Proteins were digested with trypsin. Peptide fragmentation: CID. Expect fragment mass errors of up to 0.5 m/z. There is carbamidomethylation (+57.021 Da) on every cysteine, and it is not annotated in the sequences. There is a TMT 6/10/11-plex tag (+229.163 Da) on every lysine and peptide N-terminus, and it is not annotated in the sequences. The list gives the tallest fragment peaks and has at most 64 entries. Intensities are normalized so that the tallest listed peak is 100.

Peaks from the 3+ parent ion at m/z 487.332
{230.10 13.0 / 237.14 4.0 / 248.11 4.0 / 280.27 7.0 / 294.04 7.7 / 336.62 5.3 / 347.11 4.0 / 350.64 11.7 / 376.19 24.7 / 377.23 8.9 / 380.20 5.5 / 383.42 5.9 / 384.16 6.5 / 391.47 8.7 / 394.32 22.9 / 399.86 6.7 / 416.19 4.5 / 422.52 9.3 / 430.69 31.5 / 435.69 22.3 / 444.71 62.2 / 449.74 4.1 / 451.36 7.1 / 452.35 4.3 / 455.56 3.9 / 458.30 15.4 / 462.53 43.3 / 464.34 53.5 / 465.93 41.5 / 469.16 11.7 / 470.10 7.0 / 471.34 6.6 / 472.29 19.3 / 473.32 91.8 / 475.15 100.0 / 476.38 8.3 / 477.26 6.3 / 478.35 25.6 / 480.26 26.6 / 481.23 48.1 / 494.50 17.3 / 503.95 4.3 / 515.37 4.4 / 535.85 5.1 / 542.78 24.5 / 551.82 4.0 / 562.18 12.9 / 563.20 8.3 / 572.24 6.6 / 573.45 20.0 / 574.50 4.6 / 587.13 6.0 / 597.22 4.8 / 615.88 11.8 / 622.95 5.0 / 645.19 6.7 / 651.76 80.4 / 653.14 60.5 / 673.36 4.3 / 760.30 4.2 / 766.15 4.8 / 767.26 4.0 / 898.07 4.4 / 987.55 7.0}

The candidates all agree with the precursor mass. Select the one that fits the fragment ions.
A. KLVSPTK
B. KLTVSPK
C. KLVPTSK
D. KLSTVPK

KLSTVPK, candidate D. For the b and y ions, the match counts are 9 for A, 11 for B, 7 for C and 14 for D.

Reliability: almost certain, 99%
Assignments: b2 2+ 350.64 | y1 376.19 | y1 13C 377.23 | b3 2+ 394.32 | b4 2+ 444.71 | y2 473.32 | parent-H2O 3+ 481.23 | b5 2+ 494.50 | b6 2+ 542.78 | y4 673.36 | b5 987.55